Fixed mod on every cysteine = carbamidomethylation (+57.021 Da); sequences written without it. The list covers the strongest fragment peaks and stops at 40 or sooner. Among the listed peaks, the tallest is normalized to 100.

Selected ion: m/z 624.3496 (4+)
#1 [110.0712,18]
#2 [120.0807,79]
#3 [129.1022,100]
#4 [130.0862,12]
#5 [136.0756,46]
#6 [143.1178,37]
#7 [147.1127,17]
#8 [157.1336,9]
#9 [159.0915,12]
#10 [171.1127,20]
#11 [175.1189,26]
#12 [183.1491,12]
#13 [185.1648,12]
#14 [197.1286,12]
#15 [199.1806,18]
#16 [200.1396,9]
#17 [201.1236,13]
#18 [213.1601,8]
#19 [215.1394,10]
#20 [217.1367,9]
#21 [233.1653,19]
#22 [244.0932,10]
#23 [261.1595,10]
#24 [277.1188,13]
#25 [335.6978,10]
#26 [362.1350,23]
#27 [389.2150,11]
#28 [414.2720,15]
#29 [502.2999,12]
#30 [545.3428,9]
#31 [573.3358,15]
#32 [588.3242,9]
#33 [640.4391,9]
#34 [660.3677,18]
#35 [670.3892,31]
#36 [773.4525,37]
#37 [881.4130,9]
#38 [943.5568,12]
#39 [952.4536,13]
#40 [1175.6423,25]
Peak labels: 175.1189 y(1); 1175.6423 y(10); 588.3242 y(10) 2+; 171.1127 b(2); 660.3677 b(12) 2+; 143.1178 a(2); 244.0932 internal-GAD; 120.0807 immonium F; 136.0756 immonium Y
Interpretation: AVQLGADYFILKPFDLETLGKR - 0.60
Neutral mass: 2493.369 Da

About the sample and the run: Protein cleavage by trypsin. Setup: Orbitrap Exploris 480, HCD.